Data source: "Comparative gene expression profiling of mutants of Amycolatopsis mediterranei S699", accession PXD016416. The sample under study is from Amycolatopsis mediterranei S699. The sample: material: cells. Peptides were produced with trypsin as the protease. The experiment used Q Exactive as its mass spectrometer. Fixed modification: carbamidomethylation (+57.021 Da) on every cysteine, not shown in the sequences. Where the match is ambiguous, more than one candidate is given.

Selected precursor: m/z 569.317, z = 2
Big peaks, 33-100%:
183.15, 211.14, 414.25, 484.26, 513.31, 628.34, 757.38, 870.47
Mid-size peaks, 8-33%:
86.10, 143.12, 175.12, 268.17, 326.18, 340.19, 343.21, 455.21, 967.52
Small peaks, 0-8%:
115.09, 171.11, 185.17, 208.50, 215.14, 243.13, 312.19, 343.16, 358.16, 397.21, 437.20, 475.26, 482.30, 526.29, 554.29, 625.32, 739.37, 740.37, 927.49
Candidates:
- GLPLEDVAPAR 0.99
PTMs: none
Chemical formula: C50H84N14O16
Share of listed intensity explained: 96%
Bond coverage: 8 of 10
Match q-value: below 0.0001
Taxon: Amycolatopsis mediterranei
Stretches of unproven order: G1-L2, P9-A10
Identified fragments:
y1+	175.12
y3+	343.21
y4+	414.25
y5+	513.31
y6+	628.34
y7+	757.38
y8+	870.47
y9+	967.52
y9++	484.26
b2+	171.11
b3+	268.17
b6+	625.32
y3-NH3+	326.18
y7-H2O+	739.37
y9-H2O++	475.26
a2+	143.12
internal LP-CO	183.15
internal LP	211.14
internal LE-CO	215.14
internal LE	243.13
internal PLE	340.19
internal LED	358.16
internal PLED	455.21
internal PLEDV	554.29
L/I immonium	86.10